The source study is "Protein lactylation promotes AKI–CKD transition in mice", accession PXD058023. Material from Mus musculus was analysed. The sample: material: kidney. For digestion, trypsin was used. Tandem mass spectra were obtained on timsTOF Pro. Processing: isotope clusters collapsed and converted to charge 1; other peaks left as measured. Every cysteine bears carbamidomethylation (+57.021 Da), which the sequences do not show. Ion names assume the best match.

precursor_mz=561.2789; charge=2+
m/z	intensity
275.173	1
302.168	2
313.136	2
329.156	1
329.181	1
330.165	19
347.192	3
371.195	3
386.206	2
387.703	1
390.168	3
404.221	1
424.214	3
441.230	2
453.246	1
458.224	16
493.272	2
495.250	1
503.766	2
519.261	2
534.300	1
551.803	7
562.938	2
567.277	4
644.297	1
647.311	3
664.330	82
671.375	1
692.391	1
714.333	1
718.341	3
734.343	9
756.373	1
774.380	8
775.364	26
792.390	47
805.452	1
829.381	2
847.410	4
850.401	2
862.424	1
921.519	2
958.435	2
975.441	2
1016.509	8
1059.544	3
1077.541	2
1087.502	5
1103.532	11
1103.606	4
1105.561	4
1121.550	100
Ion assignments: y2 at 275.173; y4 at 567.277; y5 at 664.330; y6 at 792.390; y7^2 at 503.766; b2 at 330.165; b3 at 458.224; b5 at 718.341; b7 at 975.441; y3-H2O at 386.206; y5-NH3 at 647.311; y6-H2O at 774.380; y6-NH3 at 775.364; y7-NH3^2 at 495.250; b2-NH3 at 313.136; b6-H2O at 829.381; a2 at 302.168; precursor at 1121.550; internal PYE at 390.168
Top hit: DK(hib)QPYEQK
P(correct): 90%
Modified residues: hydroxyisobutyrylation on K2
Molecular formula: C49H76N12O18
Theoretical neutral mass: 1120.5401 Da
Matched intensity: 78%
From protein: High mobility group protein B2 (Hmgb2, P30681)
Observed mass: 1120.543 Da